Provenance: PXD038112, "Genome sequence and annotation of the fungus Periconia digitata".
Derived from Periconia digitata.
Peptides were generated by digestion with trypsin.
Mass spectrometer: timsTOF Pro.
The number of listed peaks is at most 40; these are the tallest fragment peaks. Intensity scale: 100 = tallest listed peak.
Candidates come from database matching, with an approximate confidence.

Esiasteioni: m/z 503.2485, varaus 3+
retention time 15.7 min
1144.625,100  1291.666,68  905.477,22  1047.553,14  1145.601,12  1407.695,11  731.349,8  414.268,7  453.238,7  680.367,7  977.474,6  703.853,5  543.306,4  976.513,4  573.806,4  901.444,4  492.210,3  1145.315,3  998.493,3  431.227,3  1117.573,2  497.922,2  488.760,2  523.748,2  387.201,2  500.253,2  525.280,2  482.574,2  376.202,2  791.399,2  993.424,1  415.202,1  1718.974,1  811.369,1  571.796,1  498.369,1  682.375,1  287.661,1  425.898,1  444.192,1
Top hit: TDFPAAPQHEPAVK (prob. 0.99)
Modifications: none
Monoisotopic mass: 1506.7467 Da
Precursor error: -15.2 ppm
Bonds covered: 8 of 13
Organism: Periconia digitata
Measured neutral mass: 1506.724 Da
Peak assignments:
- 387.201: internal-FPAA
- 414.268: y_4
- 431.227: y_12^3
- 453.238: y_8^2
- 488.760: y_9^2
- 543.306: y_5
- 680.367: y_6
- 703.853: y_13^2
- 791.399: y_7-17
- 905.477: y_8
- 976.513: y_9
- 1047.553: y_10
- 1291.666: y_12